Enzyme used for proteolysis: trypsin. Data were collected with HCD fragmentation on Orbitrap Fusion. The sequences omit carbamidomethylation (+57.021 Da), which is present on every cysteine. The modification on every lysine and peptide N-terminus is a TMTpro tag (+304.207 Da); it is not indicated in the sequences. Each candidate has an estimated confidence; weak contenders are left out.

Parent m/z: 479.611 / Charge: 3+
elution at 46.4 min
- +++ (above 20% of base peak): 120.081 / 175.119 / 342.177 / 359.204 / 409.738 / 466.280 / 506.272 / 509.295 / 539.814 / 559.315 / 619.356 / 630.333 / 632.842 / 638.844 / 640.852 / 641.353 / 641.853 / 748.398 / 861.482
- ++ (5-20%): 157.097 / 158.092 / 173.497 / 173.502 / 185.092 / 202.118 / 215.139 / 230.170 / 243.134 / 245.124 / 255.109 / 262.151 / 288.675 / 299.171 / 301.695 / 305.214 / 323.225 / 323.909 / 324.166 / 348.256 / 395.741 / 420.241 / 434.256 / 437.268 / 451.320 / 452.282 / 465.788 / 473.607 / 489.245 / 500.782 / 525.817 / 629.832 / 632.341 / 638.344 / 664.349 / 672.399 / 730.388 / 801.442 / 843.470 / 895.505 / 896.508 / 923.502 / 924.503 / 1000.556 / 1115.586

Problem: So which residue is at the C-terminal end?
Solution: R (arginine).

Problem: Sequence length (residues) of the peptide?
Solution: 9 amino acid residues.

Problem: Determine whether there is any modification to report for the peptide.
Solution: The answer is no.

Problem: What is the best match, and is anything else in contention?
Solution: DRIEIFPSR
Certainty: 99%

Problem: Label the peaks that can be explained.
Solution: 120.081 imm F | 157.097 internal PS-CO | 158.092 y1-NH3 | 175.119 y1 | 185.092 internal PS | 215.139 internal IE-CO | 243.134 internal IE | 245.124 y2-NH3 | 262.151 y2 | 288.675 b2++ | 305.214 whole tag | 342.177 y3-NH3 | 359.204 y3 | 409.738 b4++ | 420.241 b1 | 466.280 b5++ | 473.607 p-H2O+++ | 489.245 y4-NH3 | 500.782 y8-NH3++ | 506.272 y4 | 509.295 y8++ | 539.814 b6++ | 559.315 b2-NH3 | 619.356 y5 | 672.399 b3-NH3 | 730.388 y6-H2O | 748.398 y6 | 801.442 b4-NH3 | 843.470 y7-H2O | 861.482 y7 | 1000.556 y8-NH3

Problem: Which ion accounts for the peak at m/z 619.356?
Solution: The peak at m/z 619.356 comes from y5, that is, the last 5 residues (IFPSR), charge 1+.

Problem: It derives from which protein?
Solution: V-type proton ATPase subunit D (Atp6v1d, A0A8I6A161), residues 5 to 13.

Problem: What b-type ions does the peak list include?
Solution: b1, b2, b4, b5 and b6.

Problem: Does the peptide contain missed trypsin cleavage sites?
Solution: Yes, 1; the enzyme did not cut after R2.